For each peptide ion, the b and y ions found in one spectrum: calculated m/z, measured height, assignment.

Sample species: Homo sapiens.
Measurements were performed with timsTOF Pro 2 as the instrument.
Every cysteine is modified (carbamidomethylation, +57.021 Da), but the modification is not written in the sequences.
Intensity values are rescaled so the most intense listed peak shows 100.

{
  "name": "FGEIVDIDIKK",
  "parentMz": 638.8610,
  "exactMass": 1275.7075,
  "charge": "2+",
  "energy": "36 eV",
  "mz": [275.208,334.140,447.224,503.319,546.292,616.403,661.319,731.430,830.498,889.430,943.582,1072.625,1129.646,1130.609],
  "i": [100,54,45,10,78,59,30,50,100,33,61,52,21,7],
  "annotation": ["y2","b3","b4","y4","b5","y5","b6","y6","y7","b8","y8","y9","y10","b10"]
}

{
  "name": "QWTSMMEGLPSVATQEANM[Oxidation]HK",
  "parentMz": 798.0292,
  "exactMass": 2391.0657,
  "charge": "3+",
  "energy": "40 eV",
  "mz": [431.207,616.287,616.290,634.265,664.817,721.359,745.330,873.388,974.436,988.947,1045.473],
  "i": [61,47,81,50,78,74,22,83,33,100,42],
  "annotation": ["y3","y5","y11(2+)","b5","y12(2+)","y13(2+)","y6","y7","y8","y18(2+)","y9"]
}

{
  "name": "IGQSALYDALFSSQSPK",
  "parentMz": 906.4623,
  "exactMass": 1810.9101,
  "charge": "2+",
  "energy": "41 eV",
  "mz": [331.198,457.241,459.256,546.288,570.325,633.320,733.388,780.389,848.415,893.473,1032.536,1079.537,1242.600,1481.727],
  "i": [92,72,100,70,53,66,66,72,40,32,49,8,30,47],
  "annotation": ["y3","b5","y4","y5","b6","y6","b7","y7","b8","y8","b10","y10","y11","b14"]
}

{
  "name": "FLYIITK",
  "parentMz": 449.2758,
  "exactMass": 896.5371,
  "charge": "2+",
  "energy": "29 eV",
  "mz": [261.160,361.245,424.223,474.329,637.392,750.476],
  "i": [51,64,41,72,100,37],
  "annotation": ["b2","y3","b3","y4","y5","y6"]
}

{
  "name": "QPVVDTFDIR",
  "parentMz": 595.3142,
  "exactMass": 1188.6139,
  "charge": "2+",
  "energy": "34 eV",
  "mz": [288.203,403.230,651.346,766.373,865.441,902.425,964.510,1061.563],
  "i": [59,43,85,100,63,20,28,43],
  "annotation": ["y2","y3","y5","y6","y7","b8","y8","y9"]
}

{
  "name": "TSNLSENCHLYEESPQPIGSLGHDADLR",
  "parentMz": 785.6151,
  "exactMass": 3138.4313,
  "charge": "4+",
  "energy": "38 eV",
  "mz": [288.203,303.130,403.230,416.214,474.267,503.246,520.760,589.294,625.828,726.353,738.384,781.900,783.374,789.330,896.458,1040.512,1153.596],
  "i": [67,87,57,65,59,77,98,66,66,100,41,15,52,86,71,30,35],
  "annotation": ["y2","b3","y3","b4","y4","b5","y10(2+)","y5","y12(2+)","y6","y14(2+)","y15(2+)","y7","b13(2+)","y8","y10","y11"]
}

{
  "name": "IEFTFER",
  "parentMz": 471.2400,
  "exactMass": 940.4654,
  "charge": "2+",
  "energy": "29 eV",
  "mz": [243.134,304.162,390.202,451.230,552.278,699.346,828.389],
  "i": [8,7,32,31,66,100,36],
  "annotation": ["b2","y2","b3","y3","y4","y5","y6"]
}